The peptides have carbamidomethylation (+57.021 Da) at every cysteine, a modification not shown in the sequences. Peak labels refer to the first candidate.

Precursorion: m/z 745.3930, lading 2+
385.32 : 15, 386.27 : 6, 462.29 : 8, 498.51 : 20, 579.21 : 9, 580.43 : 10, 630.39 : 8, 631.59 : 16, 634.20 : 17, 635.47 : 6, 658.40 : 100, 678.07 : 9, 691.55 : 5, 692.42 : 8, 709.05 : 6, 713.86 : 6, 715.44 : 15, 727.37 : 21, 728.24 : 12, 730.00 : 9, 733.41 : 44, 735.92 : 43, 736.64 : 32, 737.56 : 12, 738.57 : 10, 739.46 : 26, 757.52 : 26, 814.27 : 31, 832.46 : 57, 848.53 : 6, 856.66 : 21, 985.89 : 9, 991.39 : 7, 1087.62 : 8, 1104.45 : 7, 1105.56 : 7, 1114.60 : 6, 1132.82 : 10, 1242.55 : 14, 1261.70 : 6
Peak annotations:
ion	m/z
y(4)	462.29
y(6) +PV	658.40
y(7) +V	757.52
y(8) +V	856.66
y(10) +FE	1132.82
y(11) +E	1261.70
y(11)^2+	631.59
b(5)	634.20
b(6) +V	733.41
b(7) +V	832.46
b(11)	1242.55
y(7)-H2O	739.46
y(10)-H2O	1114.60
b(6)-H2O	715.44
p-H2O^2+	735.92
Candidate sequences: {"EVEFEVVPVDVTK": "confident"}
Monoisotopic mass: 1488.7712 Da
Explained intensity: 59%
Bond coverage: 7 of 12
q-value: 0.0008
Stretches of unproven order: E1-V2, F4-E5, P8-V9, D10-V11, T12-K13

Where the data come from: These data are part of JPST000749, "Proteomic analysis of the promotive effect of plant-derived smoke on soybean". Conditions of this sample: organism: Glycine max (soybean). The protease used was trypsin. MS used: LTQ Orbitrap. MS2 resolution: low (0.5 m/z tolerance).